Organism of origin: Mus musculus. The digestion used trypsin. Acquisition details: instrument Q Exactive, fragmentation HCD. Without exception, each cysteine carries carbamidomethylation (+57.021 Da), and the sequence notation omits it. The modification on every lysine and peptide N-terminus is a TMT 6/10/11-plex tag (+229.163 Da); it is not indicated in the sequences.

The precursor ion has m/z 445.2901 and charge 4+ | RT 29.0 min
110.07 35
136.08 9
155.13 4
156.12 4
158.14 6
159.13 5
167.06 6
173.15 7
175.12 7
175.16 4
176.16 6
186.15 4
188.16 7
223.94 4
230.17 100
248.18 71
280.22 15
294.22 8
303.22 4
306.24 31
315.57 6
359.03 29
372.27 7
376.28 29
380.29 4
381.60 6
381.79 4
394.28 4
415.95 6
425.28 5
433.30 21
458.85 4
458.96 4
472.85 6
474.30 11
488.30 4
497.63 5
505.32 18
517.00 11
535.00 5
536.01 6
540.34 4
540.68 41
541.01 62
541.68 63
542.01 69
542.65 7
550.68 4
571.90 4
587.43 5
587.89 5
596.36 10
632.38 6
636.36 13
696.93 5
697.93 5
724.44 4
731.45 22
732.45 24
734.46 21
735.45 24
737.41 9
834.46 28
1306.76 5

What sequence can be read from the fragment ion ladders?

Charge 4+ and m/z 445.2901 put the neutral mass of the precursor at 1777.131 Da.

y ladder, starting at 19.018 for water plus a proton, read from the C-terminus:
y1 376.28: +357.26 = K(+229.16)
y2 505.32: +129.04 = E
y3 636.36: +131.04 = M
y4 737.41: +101.05 = T
y5 834.46: +97.05 = P
Intact peptide (MH+) less the final y ion: 943.68 = possibly K(+229.16) + K(+229.16), after taking off the terminal +229.16

Partial sequence: (943.68 Da)PTMEK.

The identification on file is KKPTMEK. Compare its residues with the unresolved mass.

943.68 Da is [TMT6plex]-K[TMT6plex]K[TMT6plex], whose residues add up to 943.679.
Peptide mass: 1777.131 Da (calculated).

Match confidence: 99%
Fragment matches: 376.28 (y1), 505.32 (y2), 636.36 (y3), 737.41 (y4), 834.46 (y5), 596.36 (y6++), 587.43 (b1), 294.22 (b1++), 472.85 (b2++), 315.57 (b2+++), 571.90 (b4++), 381.60 (b4+++), 425.28 (b5+++), 488.30 (y2-NH3), 230.17 (intact tag)